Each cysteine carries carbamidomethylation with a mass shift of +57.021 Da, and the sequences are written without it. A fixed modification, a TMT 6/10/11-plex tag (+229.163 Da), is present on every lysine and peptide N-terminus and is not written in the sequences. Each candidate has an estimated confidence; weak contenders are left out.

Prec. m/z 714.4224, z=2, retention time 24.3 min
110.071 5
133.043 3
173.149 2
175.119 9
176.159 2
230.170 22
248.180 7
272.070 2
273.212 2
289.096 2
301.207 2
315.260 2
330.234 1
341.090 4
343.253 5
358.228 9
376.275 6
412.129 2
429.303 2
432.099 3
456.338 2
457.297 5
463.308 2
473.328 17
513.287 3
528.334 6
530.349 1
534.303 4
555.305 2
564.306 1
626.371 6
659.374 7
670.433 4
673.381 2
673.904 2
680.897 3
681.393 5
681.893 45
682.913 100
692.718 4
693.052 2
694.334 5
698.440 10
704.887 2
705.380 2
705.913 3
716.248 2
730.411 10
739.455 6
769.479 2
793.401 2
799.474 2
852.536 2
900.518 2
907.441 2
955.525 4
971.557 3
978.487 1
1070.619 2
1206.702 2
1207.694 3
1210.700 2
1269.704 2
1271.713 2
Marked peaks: 376.275 -> y1, 473.328 -> y2, 698.440 -> y4, 769.479 -> y5, 900.518 -> y6, 971.557 -> y7, 1070.619 -> y8, 358.228 -> b1, 457.297 -> b2, 528.334 -> b3, 659.374 -> b4, 730.411 -> b5, 955.525 -> b7, 330.234 -> a1, 429.303 -> a2, 705.913 -> prec-17^2, 230.170 -> cleaved tag
Possible peptides:
* QVAMAPQPK (0.90)
Modifications: only the fixed ones
Chemical formula: C58[13C]8H112N14[15N]2O16S
Precursor mass error: -4.9 ppm

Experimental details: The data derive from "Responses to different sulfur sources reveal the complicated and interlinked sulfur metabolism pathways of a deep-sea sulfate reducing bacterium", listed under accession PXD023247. Organism of origin: Oceanidesulfovibrio marinus. Protease used: trypsin. Measured on Q Exactive Plus (HCD).